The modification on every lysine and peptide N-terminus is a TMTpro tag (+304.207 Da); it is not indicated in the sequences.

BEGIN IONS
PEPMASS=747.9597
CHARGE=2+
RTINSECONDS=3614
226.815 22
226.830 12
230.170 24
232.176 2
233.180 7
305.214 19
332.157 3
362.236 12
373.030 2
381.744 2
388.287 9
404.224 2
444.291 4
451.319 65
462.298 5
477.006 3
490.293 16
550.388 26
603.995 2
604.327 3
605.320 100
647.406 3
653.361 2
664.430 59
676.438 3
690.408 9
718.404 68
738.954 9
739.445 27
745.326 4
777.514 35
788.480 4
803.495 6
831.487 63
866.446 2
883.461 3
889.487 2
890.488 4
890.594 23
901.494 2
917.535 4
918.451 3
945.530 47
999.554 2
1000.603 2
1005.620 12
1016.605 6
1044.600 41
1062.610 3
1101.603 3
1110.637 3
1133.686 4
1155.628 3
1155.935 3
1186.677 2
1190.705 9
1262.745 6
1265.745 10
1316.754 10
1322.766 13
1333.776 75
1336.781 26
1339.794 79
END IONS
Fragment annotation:
* 605.320 = b3
* 718.404 = b4
* 451.319 = y1
* 831.487 = b5
* 664.430 = y3
* 945.530 = b6
* 1044.600 = b7
* 777.514 = y4
* 739.445 = p-NH3^2
* 550.388 = y2
* 890.594 = y5
* 305.214 = whole tag
* 490.293 = b2
* 362.236 = b1
* 1005.620 = y6
* 690.408 = a4
* 738.954 = p-H2O^2
* 1016.605 = a7
* 803.495 = a5
* 462.298 = a2
* 917.535 = a6
* 1133.686 = y7
* 647.406 = y3-NH3
Possible sequences:
1. GQDIINVK (99%)
PTMs: only the fixed ones | Chemical formula: C54[13C]14H117N13[15N]4O19 | Monoisotopic mass: 1493.9063 Da | Precursor mass error: -1.0 ppm | Share of listed intensity explained: 64% | Backbone bonds with an ion: 7 of 7 | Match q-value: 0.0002 | Source protein: mannose-1-phosphate guanylyltransferase (manC, Q6MJ44) | Position in protein: 285-292 | Residues the ladder does not order: none

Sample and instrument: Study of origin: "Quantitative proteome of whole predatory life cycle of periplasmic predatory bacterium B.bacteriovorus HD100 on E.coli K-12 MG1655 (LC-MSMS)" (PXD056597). Origin (species): Bdellovibrio bacteriovorus HD100. The sample: strain: HD100 and K-12 MG1655; material: cell pellet; genotype: wild type; medium: Ca/HEPES buffer. Digested with trypsin. Spectrometer: Orbitrap Fusion Lumos.